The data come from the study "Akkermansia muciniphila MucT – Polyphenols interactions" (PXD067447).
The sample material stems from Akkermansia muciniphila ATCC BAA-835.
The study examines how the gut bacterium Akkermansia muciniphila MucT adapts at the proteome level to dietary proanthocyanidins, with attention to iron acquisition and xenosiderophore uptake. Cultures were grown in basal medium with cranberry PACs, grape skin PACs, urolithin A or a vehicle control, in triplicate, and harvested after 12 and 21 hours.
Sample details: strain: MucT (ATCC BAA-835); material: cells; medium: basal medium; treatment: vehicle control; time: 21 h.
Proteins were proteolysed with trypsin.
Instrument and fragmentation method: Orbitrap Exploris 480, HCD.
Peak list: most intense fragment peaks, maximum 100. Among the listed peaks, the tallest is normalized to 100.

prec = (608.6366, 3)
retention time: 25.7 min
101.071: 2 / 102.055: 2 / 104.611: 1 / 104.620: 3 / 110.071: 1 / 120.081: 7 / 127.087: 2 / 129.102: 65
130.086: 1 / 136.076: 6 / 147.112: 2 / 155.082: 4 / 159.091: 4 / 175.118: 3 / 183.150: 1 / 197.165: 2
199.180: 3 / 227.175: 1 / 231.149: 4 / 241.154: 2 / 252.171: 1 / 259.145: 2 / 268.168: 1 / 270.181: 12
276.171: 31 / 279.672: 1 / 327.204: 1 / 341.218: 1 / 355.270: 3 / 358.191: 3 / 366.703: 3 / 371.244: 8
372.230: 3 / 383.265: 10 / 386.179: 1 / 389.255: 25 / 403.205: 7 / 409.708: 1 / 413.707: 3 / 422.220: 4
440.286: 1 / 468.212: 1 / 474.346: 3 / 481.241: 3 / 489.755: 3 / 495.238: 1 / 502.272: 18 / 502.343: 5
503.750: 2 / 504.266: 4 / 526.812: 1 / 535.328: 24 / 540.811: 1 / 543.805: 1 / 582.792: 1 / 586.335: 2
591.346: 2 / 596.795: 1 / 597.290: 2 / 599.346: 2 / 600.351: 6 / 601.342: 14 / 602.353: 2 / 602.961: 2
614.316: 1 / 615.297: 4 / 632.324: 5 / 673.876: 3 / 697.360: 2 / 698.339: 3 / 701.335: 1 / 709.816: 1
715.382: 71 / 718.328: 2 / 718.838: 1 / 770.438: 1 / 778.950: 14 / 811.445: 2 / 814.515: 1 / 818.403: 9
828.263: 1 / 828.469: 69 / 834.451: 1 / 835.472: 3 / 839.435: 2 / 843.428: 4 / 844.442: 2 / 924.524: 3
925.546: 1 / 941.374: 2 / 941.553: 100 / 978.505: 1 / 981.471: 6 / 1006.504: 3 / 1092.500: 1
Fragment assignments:
m/z 715.38: b6
m/z 129.10: y1-H2O
m/z 818.40: y6
m/z 981.47: y7
m/z 136.08: imm Y
m/z 632.32: y5
m/z 843.43: b7
m/z 159.09: imm W
m/z 422.22: b7++
m/z 504.27: y4
m/z 615.30: y5-NH3
m/z 698.34: b6-NH3
m/z 1006.50: b8
m/z 413.71: b7-NH3++
m/z 358.19: b6++
m/z 147.11: y1
m/z 586.34: b5
m/z 503.75: b8++
m/z 602.96: p-NH3+++
m/z 102.06: imm E
m/z 718.33: b11++
m/z 101.07: imm Q
m/z 697.36: b6-H2O
m/z 596.80: b9++
m/z 409.71: y6++
m/z 614.32: y5-H2O
m/z 1092.50: y8-NH3
m/z 130.09: y1-NH3
m/z 978.51: a8
m/z 709.82: b11-NH3++
m/z 495.24: b8-NH3++
Match: KRETAEQYWQDLEK
Posterior probability: 99%
Formula: C80H122N22O27
Error: +1.6 ppm
Intensity explained: 33%
Bonds covered: 8 of 13
Protein: Uncharacterized protein (Amuc_1426, B2UKX5)
Protein positions: 181-194
Taxon: Akkermansia muciniphila
Neutral mass: 1822.888 Da
Looks chimeric with: FKLINVVNNR/2 at m/z 608.86, with y1 175.12, b2 276.17, b3 389.26, y3 403.21, y4 502.27, y5 601.34, b7 814.52, y7 828.47, y8 941.55